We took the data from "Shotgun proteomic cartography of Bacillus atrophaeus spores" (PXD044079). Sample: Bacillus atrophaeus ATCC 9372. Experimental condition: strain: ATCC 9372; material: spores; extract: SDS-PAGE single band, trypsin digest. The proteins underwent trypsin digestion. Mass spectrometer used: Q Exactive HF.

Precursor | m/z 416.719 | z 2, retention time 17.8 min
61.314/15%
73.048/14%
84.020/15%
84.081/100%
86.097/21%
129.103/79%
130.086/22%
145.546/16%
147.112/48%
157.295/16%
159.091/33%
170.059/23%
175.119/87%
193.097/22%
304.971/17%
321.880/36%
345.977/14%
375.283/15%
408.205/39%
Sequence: KSFAHDK, 60%
Identified fragments:
61.314/15% [n/a]
73.048/14% [n/a]
84.020/15% [n/a]
84.081/100% [Imm-K-17]
86.097/21% [n/a]
129.103/79% [y1-18]
130.086/22% [y1-17]
145.546/16% [n/a]
147.112/48% [y1]
157.295/16% [n/a]
159.091/33% [n/a]
170.059/23% [n/a]
175.119/87% [n/a]
193.097/22% [n/a]
304.971/17% [n/a]
321.880/36% [n/a]
345.977/14% [n/a]
375.283/15% [n/a]
408.205/39% [parent-17^2]